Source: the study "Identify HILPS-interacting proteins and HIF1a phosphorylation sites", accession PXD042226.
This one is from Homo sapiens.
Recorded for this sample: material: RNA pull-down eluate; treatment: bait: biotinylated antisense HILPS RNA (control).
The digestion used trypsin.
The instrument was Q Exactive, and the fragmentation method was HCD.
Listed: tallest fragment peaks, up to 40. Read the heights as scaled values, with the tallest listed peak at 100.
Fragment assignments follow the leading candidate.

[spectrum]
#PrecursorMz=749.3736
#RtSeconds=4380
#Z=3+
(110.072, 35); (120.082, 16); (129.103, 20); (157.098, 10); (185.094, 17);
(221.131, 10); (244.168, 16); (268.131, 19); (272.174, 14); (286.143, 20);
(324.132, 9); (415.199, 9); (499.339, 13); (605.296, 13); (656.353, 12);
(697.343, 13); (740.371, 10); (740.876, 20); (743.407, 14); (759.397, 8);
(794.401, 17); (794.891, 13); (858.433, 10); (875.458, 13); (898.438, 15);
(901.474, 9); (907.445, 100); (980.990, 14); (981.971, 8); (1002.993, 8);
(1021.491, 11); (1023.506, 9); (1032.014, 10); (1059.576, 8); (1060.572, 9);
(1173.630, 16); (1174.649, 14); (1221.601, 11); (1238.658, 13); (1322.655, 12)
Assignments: 272.17 [y2 +PR], 499.34 [y4 +KV], 743.41 [y6 +ED], 858.43 [y7 +D], 1021.49 [y8 +Y], 1221.60 [y10 +SL], 1322.66 [y11 +T], 794.40 [y14^2 +AGH], 907.45 [y16^2 +PE], 980.99 [y17^2 +F], 185.09 [b2 +SP], 286.14 [b3 +T], 898.44 [y16-H2O^2], 268.13 [b3-H2O], 415.20 [b4-H2O], 157.10 [a2], 110.07 [imm. H], 120.08 [imm. F]
Peptide: SPTFPEAGHTSLYDEDKVPR, probability 90%
PTMs: none; Formula: C99H148N26O34; Monoisotopic mass: 2245.0651 Da; Precursor error: +15.1 ppm; Backbone bonds with an ion: 11 of 19; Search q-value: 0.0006; Taxon: Homo sapiens; Observed mass: 2245.099 Da; Stretches of unproven order: S1-P2, P5-E6, A7-H9, S11-L12, E15-D16, K17-V18, P19-R20